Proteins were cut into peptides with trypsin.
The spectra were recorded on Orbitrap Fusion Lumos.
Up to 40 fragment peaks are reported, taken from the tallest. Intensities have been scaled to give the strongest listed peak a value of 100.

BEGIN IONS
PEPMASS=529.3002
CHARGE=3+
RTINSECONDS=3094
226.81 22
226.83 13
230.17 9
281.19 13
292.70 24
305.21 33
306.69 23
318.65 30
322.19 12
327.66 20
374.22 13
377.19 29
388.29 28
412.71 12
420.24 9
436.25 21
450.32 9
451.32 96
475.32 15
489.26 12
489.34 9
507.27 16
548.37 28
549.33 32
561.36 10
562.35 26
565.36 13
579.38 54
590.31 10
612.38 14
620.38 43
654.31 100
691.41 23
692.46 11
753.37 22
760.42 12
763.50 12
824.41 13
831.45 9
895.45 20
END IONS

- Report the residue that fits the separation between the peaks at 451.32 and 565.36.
  Gap: 114.04 | Match: asparagine (N) | Residue mass: 114.04

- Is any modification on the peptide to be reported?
  Yes, it bears a TMTpro tag on the N-terminus and a TMTpro tag on K9.

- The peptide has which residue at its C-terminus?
  That is lysine (K).

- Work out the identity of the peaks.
  451.32 = y1+, 565.36 = y2+, 436.25 = b1+, 549.33 = b2+, 620.38 = b3+, 691.41 = b4+, 305.21 = cleaved tag

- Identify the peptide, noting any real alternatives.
  [+304.2071]-MLAASENNK[+304.2071] (confidence 99%)
Probably co-isolated: [+304.2071]-DSM[+15.9949]VAALQK[+304.2071] (3+, m/z 529.64): 507.27 = b2+, 579.38 = y2+, 654.31 = b3+, 692.46 = y3+, 753.37 = b4+, 763.50 = y4+, 824.41 = b5+, 895.45 = b6+